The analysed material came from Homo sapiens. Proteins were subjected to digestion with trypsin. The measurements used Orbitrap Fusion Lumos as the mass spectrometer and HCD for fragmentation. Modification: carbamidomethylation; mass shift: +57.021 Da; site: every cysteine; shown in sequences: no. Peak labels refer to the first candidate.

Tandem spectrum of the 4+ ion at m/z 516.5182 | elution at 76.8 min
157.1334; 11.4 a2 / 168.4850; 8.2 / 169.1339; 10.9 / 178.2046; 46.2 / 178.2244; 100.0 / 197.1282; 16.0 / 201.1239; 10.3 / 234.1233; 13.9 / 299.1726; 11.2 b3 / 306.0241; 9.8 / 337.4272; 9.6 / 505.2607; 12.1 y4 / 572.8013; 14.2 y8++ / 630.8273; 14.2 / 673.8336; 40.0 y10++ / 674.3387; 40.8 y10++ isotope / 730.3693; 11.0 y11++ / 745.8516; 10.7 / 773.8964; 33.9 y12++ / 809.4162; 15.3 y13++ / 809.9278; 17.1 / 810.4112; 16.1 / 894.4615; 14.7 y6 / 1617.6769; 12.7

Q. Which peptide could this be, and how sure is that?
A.
* LANFASLSDLHK(+114.04)FCLGR [very high, 99%]

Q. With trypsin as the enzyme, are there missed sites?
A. Missed sites: 0.

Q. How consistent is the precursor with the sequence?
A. The error is +0.9 ppm relative to the theoretical m/z of 516.5177.

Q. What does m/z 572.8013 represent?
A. m/z 572.8013 represents y8++, namely the last 8 residues (LHKFCLGR), charge 2+.